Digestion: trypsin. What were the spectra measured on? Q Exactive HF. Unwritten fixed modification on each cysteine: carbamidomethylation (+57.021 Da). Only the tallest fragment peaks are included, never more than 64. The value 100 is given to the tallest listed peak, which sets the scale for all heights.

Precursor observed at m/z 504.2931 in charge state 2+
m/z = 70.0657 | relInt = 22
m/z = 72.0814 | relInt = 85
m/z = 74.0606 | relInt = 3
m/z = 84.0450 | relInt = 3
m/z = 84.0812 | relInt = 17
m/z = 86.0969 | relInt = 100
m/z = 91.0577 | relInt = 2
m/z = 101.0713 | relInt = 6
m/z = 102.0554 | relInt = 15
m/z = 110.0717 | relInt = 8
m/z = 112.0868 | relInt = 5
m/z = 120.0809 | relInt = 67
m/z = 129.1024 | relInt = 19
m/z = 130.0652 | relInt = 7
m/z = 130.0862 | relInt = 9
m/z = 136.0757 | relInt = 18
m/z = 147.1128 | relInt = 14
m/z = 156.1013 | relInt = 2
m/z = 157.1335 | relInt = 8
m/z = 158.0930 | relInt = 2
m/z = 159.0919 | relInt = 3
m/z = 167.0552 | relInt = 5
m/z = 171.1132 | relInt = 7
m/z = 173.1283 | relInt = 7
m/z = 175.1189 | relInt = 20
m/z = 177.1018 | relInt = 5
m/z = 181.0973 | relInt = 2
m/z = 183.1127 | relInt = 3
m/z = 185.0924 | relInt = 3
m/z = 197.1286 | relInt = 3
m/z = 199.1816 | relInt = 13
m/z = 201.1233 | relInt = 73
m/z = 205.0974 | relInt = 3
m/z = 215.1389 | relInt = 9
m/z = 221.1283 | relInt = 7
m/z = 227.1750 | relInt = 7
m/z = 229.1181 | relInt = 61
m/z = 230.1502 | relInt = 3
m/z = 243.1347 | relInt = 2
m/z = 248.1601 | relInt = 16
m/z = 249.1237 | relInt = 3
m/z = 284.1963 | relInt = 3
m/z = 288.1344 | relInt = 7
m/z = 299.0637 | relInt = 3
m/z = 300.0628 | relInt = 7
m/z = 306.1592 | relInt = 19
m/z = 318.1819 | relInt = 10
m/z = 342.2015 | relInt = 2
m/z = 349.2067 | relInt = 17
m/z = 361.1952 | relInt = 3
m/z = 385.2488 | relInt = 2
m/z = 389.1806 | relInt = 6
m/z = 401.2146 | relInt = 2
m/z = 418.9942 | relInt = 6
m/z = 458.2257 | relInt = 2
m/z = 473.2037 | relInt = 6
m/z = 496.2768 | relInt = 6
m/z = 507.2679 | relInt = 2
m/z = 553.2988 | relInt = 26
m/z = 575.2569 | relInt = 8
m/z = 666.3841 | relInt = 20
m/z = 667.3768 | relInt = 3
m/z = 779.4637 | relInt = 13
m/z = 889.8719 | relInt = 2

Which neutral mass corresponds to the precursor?
1006.572 Da, which is the difference m/z − 1.00728 multiplied by 2.

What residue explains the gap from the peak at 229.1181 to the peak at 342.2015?
The residue matching the gap of 113.0834 is leucine or isoleucine (L/I), residue mass 113.0841.

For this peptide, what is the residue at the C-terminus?
Lysine, i.e. K.

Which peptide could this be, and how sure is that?
VEILGFTTK
Probability correct: 0.99

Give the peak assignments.
72.0814 imm(V)
74.0606 imm(T)
84.0450 imm(E-H2O)
84.0812 imm(K-NH3)
86.0969 imm(L/I)
102.0554 imm(E)
120.0809 imm(F)
129.1024 y1-H2O
130.0862 y1-NH3
147.1128 y1
171.1132 internal LG
177.1018 internal GF-CO
199.1816 internal IL-CO
201.1233 a2
205.0974 internal GF
215.1389 internal EI-CO
221.1283 internal FT-CO
227.1750 internal IL
229.1181 b2
230.1502 y2-H2O
243.1347 internal EI
248.1601 y2
249.1237 internal FT
284.1963 internal ILG
318.1819 internal LGF
342.2015 b3
349.2067 y3
496.2768 y4
553.2988 y5
666.3841 y6
779.4637 y7